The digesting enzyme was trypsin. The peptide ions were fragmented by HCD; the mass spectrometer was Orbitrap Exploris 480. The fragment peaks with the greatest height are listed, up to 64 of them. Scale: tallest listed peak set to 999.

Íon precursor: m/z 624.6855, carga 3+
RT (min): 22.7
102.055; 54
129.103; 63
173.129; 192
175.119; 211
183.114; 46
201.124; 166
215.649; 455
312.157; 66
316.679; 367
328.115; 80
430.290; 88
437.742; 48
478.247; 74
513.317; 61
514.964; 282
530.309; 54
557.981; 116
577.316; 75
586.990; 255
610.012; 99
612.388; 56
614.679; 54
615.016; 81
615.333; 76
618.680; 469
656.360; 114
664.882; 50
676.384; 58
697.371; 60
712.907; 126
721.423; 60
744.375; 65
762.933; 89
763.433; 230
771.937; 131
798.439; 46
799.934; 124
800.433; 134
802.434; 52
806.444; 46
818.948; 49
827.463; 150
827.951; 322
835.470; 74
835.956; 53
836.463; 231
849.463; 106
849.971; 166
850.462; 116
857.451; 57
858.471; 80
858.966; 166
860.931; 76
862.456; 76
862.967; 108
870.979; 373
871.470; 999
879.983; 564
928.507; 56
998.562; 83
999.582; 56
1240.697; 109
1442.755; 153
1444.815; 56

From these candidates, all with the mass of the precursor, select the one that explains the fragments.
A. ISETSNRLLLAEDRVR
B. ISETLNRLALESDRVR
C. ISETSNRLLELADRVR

ISETLNRLALESDRVR, candidate B.

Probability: 99%
Fragment assignments: immonium E 102.055, a2 173.129, y1 175.119, b2-H2O 183.114, b2 201.124, y3++ 215.649, b3-H2O 312.157, y5++ 316.679, y3 430.290, y7++ 437.742, y13+++ 514.964, y14+++ 557.981, y15+++ 586.990, p-H2O+++ 618.680, y11-NH3++ 656.360, y11++ 664.882, y12-NH3++ 712.907, y12++ 721.423, y6-NH3 744.375, y13-H2O++ 762.933, y13-NH3++ 763.433, y13++ 771.937, b14++ 799.934, b14++ M+1 800.433, y14-H2O++ 827.463, y14-NH3++ 827.951, y14++ 836.463, b15++ 849.463, b15++ M+1 849.971, y7-NH3 857.451, y15-H2O++ 870.979, y15-NH3++ 871.470, y15++ 879.983, b9 998.562, b11 1240.697, b13 1442.755